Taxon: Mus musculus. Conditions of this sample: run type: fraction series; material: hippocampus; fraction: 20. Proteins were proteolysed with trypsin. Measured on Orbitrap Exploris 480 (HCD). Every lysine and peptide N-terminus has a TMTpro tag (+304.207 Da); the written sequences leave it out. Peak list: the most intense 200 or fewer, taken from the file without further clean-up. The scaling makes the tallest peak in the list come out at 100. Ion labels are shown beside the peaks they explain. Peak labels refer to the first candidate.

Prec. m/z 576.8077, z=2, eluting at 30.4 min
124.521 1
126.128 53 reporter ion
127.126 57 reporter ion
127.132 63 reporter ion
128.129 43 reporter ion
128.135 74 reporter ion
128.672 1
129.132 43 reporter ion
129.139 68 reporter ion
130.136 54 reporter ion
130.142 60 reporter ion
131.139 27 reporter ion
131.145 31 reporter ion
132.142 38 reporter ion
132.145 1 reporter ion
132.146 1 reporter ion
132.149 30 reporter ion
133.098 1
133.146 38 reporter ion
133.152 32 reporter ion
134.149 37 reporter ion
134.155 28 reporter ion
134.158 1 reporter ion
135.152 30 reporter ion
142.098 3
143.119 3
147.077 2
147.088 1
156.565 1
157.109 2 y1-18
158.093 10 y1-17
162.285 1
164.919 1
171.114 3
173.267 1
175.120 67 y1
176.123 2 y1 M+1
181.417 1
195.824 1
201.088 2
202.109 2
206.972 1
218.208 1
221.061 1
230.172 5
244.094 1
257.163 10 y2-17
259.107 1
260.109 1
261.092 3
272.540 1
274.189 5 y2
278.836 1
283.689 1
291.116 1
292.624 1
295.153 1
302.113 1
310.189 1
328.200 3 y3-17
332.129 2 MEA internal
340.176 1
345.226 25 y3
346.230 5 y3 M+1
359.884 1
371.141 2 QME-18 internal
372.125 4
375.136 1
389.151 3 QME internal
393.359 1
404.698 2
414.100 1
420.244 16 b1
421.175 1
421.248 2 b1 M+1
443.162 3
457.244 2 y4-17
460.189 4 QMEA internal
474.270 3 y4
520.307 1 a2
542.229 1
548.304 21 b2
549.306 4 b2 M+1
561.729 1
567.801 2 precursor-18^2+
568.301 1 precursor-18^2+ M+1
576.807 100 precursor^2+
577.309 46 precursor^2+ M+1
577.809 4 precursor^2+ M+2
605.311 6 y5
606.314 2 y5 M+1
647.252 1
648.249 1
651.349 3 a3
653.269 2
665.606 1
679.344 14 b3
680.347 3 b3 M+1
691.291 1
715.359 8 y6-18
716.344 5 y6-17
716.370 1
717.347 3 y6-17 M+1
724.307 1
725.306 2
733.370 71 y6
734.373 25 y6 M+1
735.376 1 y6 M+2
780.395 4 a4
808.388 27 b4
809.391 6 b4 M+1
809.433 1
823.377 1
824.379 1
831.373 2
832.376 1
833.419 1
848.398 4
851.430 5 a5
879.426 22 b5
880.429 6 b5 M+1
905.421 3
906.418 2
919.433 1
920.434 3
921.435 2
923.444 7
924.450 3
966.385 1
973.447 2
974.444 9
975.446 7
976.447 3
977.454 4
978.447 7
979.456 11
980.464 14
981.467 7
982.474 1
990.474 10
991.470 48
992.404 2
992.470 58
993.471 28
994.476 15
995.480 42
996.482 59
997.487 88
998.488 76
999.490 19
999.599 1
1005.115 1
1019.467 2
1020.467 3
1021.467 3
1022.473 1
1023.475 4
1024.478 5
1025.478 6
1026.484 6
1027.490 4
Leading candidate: DQMEAVR
Estimated confidence: 99%
PTMs: only the fixed ones
Formula: C41[13C]7H82N12[15N]2O16S
Monoisotopic mass: 1151.5929 Da
Precursor mass error: +6.8 ppm
Intensity explained: 67%
Backbone bonds with an ion: 6 of 6
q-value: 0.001
Precursor neutral mass: 1151.601 Da
Residues the ladder does not order: none